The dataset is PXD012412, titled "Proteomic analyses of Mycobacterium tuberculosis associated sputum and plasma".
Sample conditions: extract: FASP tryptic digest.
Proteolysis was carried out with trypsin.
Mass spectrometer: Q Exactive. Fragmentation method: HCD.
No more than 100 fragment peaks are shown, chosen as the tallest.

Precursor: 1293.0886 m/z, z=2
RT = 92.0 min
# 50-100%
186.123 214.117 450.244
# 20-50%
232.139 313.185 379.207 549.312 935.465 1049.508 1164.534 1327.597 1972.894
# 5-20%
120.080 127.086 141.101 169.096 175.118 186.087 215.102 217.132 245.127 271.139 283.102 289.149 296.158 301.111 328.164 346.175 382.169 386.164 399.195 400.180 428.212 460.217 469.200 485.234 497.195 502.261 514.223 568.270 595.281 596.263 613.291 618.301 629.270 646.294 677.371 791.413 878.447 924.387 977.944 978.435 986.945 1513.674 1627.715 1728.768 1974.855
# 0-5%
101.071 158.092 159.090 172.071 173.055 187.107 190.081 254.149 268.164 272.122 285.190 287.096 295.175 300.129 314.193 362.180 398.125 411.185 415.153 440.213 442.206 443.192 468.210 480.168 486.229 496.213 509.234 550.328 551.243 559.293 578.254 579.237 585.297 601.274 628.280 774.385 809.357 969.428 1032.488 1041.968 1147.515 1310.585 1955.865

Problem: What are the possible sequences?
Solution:
* NVVDGQPFTNWYDNGSNQVAFGR, probability 0.99

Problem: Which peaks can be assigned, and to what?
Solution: 175.12: y1, 232.14: y2, 379.21: y3, 450.24: y4, 549.31: y5, 677.37: y6, 791.41: y7, 878.45: y8, 935.47: y9, 1049.51: y10, 1164.53: y11, 1327.60: y12, 1513.67: y13, 1627.72: y14, 1728.77: y15, 1972.89: y17, 986.95: y17^2, 214.12: b2, 313.19: b3, 428.21: b4, 485.23: b5, 613.29: b6, 158.09: y1-NH3, 362.18: y3-NH3, 774.39: y7-NH3, 1032.49: y10-NH3, 1147.52: y11-NH3, 1955.87: y17-NH3, 977.94: y17-H2O^2, 978.44: y17-NH3^2, 1041.97: y18-H2O^2, 295.18: b3-H2O, 296.16: b3-NH3, 411.19: b4-NH3, 468.21: b5-NH3, 595.28: b6-H2O, 596.26: b6-NH3, 186.12: a2, 285.19: a3, 585.30: a6, 172.07: int. NG, 173.06: int. DG, 186.09: int. GQ, 187.11: int. VD-CO, 215.10: int. VD, 217.13: int. PF-CO, 245.13: int. PF, 272.12: int. VDG, 287.10: int. DNG, 301.11: int. DGQ, 328.16: int. PFT-H2O, 346.18: int. PFT, 400.18: int. VDGQ, 460.22: int. PFTN, 646.29: int. PFTNW, 809.36: int. PFTNWY, 101.07: Imm-Q, 120.08: Imm-F, 159.09: Imm-W

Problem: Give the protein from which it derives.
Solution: Pancreatic alpha-amylase (AMY2A, P04746, Homo sapiens), residues 414 to 436 (not unique: other genes encoding it, 2).

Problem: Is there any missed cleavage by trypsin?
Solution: There are none.

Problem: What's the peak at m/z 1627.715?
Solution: It is y14 at m/z 1627.715: the last 14 residues (NWYDNGSNQVAFGR), charge 1+.

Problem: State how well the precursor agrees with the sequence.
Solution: The m/z calculates to 1293.0938, so the error is -4.0 ppm.